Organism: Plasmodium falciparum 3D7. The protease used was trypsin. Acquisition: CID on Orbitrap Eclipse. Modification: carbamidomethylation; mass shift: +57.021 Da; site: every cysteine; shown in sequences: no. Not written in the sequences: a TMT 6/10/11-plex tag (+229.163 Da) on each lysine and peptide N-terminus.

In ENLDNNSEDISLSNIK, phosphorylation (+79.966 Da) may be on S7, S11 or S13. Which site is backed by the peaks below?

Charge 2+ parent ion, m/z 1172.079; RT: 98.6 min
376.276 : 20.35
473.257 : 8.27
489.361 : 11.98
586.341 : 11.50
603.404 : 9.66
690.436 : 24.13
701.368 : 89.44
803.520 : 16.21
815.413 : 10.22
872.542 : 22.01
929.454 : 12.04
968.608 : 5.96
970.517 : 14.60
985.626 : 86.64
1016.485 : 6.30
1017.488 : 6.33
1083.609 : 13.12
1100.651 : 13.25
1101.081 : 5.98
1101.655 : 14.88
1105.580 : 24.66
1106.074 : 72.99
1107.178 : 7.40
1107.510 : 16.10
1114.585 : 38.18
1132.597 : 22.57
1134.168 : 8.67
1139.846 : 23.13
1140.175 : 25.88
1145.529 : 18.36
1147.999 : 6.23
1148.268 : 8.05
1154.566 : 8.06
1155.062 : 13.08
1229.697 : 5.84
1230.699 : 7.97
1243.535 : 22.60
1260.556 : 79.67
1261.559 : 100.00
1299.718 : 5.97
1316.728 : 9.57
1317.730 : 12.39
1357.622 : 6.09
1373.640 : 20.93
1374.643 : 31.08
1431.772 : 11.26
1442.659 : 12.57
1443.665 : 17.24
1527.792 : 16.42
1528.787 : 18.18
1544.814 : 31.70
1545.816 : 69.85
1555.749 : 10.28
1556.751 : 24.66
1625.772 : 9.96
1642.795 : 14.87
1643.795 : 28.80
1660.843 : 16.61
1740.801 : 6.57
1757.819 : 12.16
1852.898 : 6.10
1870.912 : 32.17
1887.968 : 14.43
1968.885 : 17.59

For y(4) at 690.436 and y(5) at 803.520, S11 gives a match and placement on S13 gives none. When tested against b(8) at 1145.529, b(9) at 1260.556 and b(10) at 1373.640, the placement at S11 holds and the placement at S7 does not. Localized to S11: ENLDNNSEDIS[Phospho]LSNIK.

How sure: near certain, 98%
Peak annotations: 376.28 -> y(1) | 473.26 -> b(2) | 489.36 -> y(2) | 586.34 -> b(3) | 603.40 -> y(3) | 690.44 -> y(4) | 701.37 -> b(4) | 803.52 -> y(5) | 815.41 -> b(5) | 872.54 -> y(6)-H3PO4 | 929.45 -> b(6) | 970.52 -> y(6) | 985.63 -> y(7)-H3PO4 | 1016.49 -> b(7) | 1017.49 -> b(7) iso1 | 1083.61 -> y(7) | 1100.65 -> y(8)-H3PO4 | 1101.66 -> y(8)-H3PO4 iso1 | 1145.53 -> b(8) | 1229.70 -> y(9)-H3PO4 | 1230.70 -> y(9)-H3PO4 iso1 | 1243.54 -> b(9)-NH3 | 1260.56 -> b(9) | 1261.56 -> b(9) iso1 | 1316.73 -> y(10)-H3PO4 | 1317.73 -> y(10)-H3PO4 iso1 | 1373.64 -> b(10) | 1374.64 -> b(10) iso1 | 1442.66 -> b(11)-H3PO4 | 1443.67 -> b(11)-H3PO4 iso1 | 1544.81 -> y(12)-H3PO4 | 1555.75 -> b(12)-H3PO4 | 1625.77 -> y(12)-NH3 | 1642.80 -> y(12) | 1643.80 -> y(12) iso1 | 1740.80 -> y(13)-NH3 | 1757.82 -> y(13) | 1852.90 -> y(14)-H2O | 1870.91 -> y(14)